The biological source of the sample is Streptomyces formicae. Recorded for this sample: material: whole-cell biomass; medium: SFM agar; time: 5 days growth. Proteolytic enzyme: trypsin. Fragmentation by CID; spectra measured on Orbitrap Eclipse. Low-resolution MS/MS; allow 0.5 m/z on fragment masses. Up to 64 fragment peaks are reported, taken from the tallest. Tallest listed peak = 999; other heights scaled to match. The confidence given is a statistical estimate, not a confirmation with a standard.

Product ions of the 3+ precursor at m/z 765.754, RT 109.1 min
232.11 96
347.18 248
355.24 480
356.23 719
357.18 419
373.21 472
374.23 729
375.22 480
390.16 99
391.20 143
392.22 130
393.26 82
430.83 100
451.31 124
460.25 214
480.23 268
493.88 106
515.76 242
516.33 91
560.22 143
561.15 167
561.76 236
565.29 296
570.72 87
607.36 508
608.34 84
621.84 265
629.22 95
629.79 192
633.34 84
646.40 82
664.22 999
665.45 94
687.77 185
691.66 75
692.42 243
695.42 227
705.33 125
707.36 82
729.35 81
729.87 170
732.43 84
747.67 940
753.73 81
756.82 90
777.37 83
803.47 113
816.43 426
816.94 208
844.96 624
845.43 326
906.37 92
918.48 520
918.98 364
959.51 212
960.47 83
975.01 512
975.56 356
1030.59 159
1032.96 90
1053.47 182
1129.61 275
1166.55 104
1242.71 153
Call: [+304.2071]-AGAEVAGVAVLM[+15.9949]ELGFLDGR - probable, 90%
PTMs: a TMTpro tag on the N-terminus and oxidation on M12; Calculated mass: 2294.2265 Da; From protein: Adenine phosphoribosyltransferase (apt, A0A291Q492); Taxon: Streptomyces formicae; Measured neutral mass: 2294.240 Da
What each peak is: 232.11 = y2; 347.18 = y3; 460.25 = y4; 607.36 = y5; 664.22 = y6; 777.37 = y7; 906.37 = y8; 1053.47 = y9; 1166.55 = y10; 732.43 = b5; 803.47 = b6; 959.51 = b8; 1030.59 = b9; 1129.61 = b10; 565.29 = b10++; 1242.71 = b11; 621.84 = b11++; 695.42 = b12++; 816.43 = b14++; 844.96 = b15++; 918.48 = b16++; 975.01 = b17++; 1032.96 = b18++; 646.40 = y6-H2O; 633.34 = b4 or y11++; 608.34 = y5 M+1